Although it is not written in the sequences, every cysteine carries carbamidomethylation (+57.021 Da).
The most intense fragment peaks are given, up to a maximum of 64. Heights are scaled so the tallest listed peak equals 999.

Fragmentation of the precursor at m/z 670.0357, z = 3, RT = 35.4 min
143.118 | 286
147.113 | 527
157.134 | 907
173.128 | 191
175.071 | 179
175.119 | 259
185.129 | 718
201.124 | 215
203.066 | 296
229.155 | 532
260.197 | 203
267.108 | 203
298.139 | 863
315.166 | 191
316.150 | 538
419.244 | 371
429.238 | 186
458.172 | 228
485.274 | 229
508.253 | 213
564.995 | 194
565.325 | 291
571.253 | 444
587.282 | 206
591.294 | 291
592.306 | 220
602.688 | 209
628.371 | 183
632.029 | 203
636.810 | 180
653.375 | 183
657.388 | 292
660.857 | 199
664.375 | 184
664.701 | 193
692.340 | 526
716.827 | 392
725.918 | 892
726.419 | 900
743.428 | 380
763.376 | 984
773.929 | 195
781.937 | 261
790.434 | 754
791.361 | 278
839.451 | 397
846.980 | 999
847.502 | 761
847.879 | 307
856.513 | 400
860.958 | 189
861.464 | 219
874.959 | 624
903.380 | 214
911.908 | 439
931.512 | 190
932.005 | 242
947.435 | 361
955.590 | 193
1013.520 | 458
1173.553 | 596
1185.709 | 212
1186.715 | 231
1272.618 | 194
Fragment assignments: 147.113 -> y1 +K, 260.197 -> y2 +L, 1185.709 -> y10, 657.388 -> y11^2+ +Q, 725.918 -> y12^2+ +H, 790.434 -> y13^2+ +E, 846.980 -> y14^2+ +L, 602.688 -> y15^3+ +I, 203.066 -> b2 +DS, 316.150 -> b3 +I, 429.238 -> b4 +L, 874.959 -> b15^2+, 298.139 -> b3-H2O, 175.071 -> a2, 508.253 -> internal LEHQ, 726.419 -> y12^2+ isotope, 1186.715 -> y10 isotope
Call: DSILEHQIQVRPFNALK
Posterior probability: 0.99
Modifications: none
Elemental formula: C90H146N26O26
Calculated mass: 2007.0902 Da
Bond coverage: 8 of 16
Source protein: DNA replication licensing factor MCM4 (MCM4, P33991)
Protein's organism: Homo sapiens
Neutral mass: 2007.085 Da
Residues whose order the peaks leave open: D1-S2, I8-A15

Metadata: Species: Homo sapiens. Sample details: run type: fraction series; strain: Hep3B; material: cells; health: hepatocellular carcinoma; method: Q Exactive, data-dependent LC-MS/MS; fraction: fraction 12. Peptides were fragmented with HCD.